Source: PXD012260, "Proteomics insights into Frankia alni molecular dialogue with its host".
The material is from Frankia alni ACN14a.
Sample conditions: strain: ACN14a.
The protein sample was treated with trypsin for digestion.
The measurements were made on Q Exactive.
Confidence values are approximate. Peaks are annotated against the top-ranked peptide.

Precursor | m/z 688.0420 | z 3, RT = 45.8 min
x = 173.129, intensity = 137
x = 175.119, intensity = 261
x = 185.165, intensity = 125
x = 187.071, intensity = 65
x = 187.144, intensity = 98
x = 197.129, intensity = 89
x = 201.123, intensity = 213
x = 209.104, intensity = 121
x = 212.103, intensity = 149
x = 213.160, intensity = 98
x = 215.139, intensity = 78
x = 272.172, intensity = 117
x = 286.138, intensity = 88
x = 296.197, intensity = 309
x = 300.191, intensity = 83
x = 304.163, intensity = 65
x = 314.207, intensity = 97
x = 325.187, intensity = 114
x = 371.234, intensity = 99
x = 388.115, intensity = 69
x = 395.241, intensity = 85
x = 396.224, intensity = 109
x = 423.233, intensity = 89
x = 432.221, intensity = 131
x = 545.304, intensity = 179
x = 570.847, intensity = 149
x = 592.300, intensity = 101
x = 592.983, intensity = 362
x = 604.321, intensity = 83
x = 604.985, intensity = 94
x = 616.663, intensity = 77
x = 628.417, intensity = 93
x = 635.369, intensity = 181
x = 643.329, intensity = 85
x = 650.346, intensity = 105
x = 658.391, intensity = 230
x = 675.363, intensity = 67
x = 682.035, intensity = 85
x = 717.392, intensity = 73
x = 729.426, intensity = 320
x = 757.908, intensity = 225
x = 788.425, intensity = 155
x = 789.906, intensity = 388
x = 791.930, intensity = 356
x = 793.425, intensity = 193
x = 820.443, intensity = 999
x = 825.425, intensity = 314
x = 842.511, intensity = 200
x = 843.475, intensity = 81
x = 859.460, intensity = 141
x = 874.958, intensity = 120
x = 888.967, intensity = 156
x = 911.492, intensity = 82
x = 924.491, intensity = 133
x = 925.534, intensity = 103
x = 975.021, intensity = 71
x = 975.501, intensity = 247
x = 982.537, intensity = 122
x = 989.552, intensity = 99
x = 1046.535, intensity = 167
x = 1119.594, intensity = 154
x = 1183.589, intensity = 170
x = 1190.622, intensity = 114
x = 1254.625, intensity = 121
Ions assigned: a2 173.129 | y1 175.119 | b2 201.123 | y2 272.172 | b3-H2O 296.197 | internal SLV 300.191 | b3 314.207 | internal PNI 325.187 | internal APNI 396.224 | y11²⁺ 592.300 | internal PNIAHA 604.321 | y19³⁺ 650.346 | precursor-H2O³⁺ 682.035 | y15-CH4SO²⁺ 757.908 | y15²⁺ 789.906 | y16-CH4SO²⁺ 793.425 | y16²⁺ 825.425 | y17²⁺ 874.958 | y9-CH4SO 911.492 | y19²⁺ 975.021 | y9 975.501 | y10-CH4SO 982.537 | y10 1046.535 | y11-CH4SO 1119.594 | y11 1183.589 | y12-CH4SO 1190.622 | y12 1254.625
Best candidate: LSLVAPNIAHAEATM[Oxidation]GVVPR
Posterior probability: 0.99
Also possible: -
Explained intensity: 43%
Bond coverage: 11 of 19
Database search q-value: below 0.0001
From protein: Coenzyme F420 biosynthesis-associated protein (FRAAL6586, Q0RBH7)
Taxon: Frankia alni
Precursor neutral mass: 2061.104 Da
Order taken from the database: P6-I8, E12-V18
Looks chimeric with: GAEEM[Oxidation]LALLQER/2 at m/z 688.35, with y2 304.163 | y3 432.221 | y4 545.304 | y5 658.391 | y6 729.426 | y7 842.511 | y8 989.552